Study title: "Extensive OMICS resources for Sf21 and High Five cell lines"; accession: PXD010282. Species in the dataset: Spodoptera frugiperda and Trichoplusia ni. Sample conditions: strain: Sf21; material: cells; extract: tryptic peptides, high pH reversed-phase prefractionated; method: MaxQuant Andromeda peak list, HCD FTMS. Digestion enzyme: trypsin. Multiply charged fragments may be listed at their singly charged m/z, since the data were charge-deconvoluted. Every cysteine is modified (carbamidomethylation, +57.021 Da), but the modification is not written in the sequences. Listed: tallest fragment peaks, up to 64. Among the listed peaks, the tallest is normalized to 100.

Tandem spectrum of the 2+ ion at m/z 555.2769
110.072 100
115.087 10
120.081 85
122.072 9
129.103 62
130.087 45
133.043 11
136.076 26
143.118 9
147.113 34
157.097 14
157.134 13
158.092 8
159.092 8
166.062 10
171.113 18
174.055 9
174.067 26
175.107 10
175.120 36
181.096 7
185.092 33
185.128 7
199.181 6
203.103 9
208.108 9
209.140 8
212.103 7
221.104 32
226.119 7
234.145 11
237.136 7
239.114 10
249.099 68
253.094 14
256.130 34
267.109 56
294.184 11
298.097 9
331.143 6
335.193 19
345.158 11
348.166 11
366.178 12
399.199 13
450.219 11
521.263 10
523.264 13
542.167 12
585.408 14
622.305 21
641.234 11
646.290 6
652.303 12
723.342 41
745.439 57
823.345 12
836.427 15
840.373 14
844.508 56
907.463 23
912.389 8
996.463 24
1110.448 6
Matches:
- IGVW[Dioxidation]TADTSK [probable]
Modifications: dioxidation on W4 | Monoisotopic mass: 1108.5401 Da | Matched intensity: 22% | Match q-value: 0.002 | Measured neutral mass: 1108.539 Da
Ion assignments:
- y1-H2O, 129.103
- y1-NH3, 130.087
- a2, 143.118
- y1, 147.113
- immonium W, 159.092
- b2, 171.113
- y2, 234.145
- y3, 335.193
- y4, 450.219
- y6, 622.305
- y7-NH3, 823.345
- y7, 840.373
- y9, 996.463